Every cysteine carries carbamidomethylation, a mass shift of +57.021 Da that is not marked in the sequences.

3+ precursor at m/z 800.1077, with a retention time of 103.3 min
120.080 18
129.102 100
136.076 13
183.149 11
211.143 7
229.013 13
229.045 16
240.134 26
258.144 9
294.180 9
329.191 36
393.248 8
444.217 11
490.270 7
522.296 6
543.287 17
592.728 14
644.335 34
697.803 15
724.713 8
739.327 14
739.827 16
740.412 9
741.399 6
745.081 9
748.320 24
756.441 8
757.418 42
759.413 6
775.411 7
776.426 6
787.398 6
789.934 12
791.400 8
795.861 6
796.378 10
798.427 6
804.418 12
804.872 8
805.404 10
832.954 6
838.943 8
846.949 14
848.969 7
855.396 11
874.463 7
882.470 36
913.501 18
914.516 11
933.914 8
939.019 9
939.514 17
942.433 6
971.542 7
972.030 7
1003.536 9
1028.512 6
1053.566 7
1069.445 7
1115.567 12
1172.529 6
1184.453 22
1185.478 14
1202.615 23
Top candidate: KYNLGLDLRTAAYVNAIEKVF
Confidence in the match: 90%
Mods: none
Theoretical neutral mass: 2397.3056 Da
Backbone bonds with an ion: 8 of 20
Residues whose order the peaks leave open: K1-D7, R9-Y13, K19-F21
Peak assignments: 120.080 is immonium F, 136.076 is immonium Y, 393.248 is y3, 522.296 is y4, 740.412 is b13^2+, 741.399 is y13^2+, 776.426 is a7, 787.398 is b7-17, 789.934 is b14^2+, 804.418 is b7, 846.949 is b15^2+, 882.470 is b16^2+, 939.019 is b17^2+, 939.514 is b17^2+ iso1, 1003.536 is b18^2+

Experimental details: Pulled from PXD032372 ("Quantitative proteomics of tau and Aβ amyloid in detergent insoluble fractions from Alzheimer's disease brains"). Biological source: Homo sapiens. Experimental condition: material: frontal cortex; clinical group: Alzheimer's disease. Protein cleavage by Lys-N. MS2 spectra: HCD, acquired on Orbitrap Eclipse.